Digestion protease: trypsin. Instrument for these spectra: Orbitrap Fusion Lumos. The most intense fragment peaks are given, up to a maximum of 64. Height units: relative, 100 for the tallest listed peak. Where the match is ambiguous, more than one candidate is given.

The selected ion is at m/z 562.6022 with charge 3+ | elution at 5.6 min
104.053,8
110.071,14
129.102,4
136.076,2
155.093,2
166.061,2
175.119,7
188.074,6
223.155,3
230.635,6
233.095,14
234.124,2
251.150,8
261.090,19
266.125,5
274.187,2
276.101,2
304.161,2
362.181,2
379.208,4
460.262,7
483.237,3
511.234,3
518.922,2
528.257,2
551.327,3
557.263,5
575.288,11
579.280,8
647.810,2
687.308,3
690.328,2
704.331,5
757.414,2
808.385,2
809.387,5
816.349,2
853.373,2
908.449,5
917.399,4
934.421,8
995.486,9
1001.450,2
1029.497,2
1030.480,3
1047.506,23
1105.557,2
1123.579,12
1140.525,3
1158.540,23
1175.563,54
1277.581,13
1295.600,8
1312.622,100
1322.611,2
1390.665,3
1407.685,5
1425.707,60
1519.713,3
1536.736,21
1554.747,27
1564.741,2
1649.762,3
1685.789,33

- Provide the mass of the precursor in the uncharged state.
  Neutral mass: 1684.785 Da; formula: (m/z − 1.00728) × 3.

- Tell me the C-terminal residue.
  It is arginine (R).

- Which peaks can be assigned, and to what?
  y1 +R = 175.119, y2 +E = 304.161, y3 +R = 460.262, y3++ = 230.635, y4 +D = 575.288, y5 +E = 704.331, y7 +TE = 934.421, y8 +L = 1047.506, y9 +Q = 1175.563, y10 +H = 1312.622, y11 +L = 1425.707, y12 +E = 1554.747, y12+++ = 518.922, b2 +ME = 261.090, b4 +LH = 511.234, y5-NH3 = 687.308, y6-NH3 = 816.349, y7-NH3 = 917.399, y8-H2O = 1029.497, y8-NH3 = 1030.480, y9-NH3 = 1158.540, y9-H2O++ = 579.280, y10-NH3 = 1295.600, y10-H2O++ = 647.810, y11-H2O = 1407.685, y12-H2O = 1536.736, a2 = 233.095, a4 = 483.237, prec = 1685.789, internal LH-CO = 223.155, internal LH = 251.150, internal HQ = 266.125, internal LHQ = 379.208, Imm-M = 104.053, Imm-H = 110.071

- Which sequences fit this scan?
  MELHQLTEEDRER
Conf.: secure, 99%